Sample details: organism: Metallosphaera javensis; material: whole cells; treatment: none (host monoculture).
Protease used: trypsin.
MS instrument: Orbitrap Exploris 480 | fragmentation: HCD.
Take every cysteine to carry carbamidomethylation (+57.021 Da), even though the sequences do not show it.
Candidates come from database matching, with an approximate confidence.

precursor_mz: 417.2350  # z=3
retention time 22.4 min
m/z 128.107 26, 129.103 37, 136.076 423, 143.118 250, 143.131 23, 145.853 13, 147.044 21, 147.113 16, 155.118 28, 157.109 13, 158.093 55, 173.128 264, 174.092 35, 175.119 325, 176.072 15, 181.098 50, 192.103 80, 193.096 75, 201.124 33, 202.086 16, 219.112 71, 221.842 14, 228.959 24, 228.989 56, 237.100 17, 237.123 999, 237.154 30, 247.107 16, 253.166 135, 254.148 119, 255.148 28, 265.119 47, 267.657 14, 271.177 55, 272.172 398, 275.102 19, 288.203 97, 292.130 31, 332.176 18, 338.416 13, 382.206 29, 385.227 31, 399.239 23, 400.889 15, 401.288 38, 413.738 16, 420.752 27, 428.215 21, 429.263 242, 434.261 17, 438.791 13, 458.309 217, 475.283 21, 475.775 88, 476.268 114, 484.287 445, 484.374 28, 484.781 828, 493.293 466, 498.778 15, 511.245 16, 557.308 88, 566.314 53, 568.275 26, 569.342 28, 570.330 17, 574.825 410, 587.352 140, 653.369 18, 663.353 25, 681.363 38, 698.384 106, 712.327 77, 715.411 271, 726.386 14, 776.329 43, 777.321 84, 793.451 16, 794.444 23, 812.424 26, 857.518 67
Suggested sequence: TYQK[+14.0157]QEGLLR (prob. 90%)
Modified residues: methylation on K4; Chemical formula: C55H92N16O17; Theoretical neutral mass: 1248.6826 Da; Precursor mass error: +0.4 ppm; Matched intensity: 66%; Cleavages seen: 9 of 9; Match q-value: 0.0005; Observed mass: 1248.683 Da
Peak assignments: 237.123 a2 | 484.781 y8-NH3(2+) | 493.293 y8(2+) | 484.287 y8-H2O(2+) | 136.076 immonium Y | 574.825 y9(2+) | 175.119 y1 | 715.411 y6 | 429.263 y7(2+) | 458.309 y4 | 587.352 y5 | 698.384 y6-NH3 | 288.203 y2 | 857.518 y7 | 271.177 y2-NH3 | 158.093 y1-NH3 | 566.314 y9-NH3(2+) | 265.119 b2 | 401.288 y3 | 292.130 YQ internal | 569.342 y5-H2O | 420.752 y7-NH3(2+) | 663.353 b5 | 428.215 QEGL internal | 332.176 b5(2+) | 570.330 y5-NH3 | 247.107 b2-H2O | 157.109 y1-H2O